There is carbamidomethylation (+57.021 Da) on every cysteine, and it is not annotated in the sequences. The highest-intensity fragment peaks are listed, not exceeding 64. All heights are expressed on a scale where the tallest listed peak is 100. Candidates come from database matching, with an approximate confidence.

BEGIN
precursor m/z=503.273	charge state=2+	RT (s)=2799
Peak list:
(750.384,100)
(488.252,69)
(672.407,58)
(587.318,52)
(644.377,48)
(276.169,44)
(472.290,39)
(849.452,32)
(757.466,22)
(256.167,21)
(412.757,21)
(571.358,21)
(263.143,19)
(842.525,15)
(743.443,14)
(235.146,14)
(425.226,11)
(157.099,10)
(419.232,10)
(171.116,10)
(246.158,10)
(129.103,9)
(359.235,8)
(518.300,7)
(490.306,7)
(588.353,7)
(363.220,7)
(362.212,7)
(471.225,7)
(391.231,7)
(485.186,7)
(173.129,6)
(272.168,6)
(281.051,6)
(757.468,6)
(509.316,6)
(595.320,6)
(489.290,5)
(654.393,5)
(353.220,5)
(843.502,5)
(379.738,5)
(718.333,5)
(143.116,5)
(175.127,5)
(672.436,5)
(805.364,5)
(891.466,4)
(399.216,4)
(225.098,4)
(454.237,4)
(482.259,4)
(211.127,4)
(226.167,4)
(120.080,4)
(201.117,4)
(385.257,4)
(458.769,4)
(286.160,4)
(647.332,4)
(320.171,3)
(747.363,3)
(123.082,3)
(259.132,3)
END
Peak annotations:
y2	276.169
y4	488.252
y5	587.318
y6	750.384
y7	849.452
y7^2	425.226
b2	157.099
b3	256.167
b4	419.232
b5	518.300
y4-NH3	471.225
a2	129.103
a5	490.306
internal-VY-CO	235.146
internal-VY	263.143
internal-VVY	362.212
Peptide matches: {"GVVYVPDTR": "98%"}
Modified residues: none; Matched intensity: 49%; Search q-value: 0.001

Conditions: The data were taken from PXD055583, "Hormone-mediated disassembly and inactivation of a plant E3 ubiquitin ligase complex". The sample was prepared from Arabidopsis thaliana. The digest was prepared with trypsin. Instrument | TripleTOF 5600.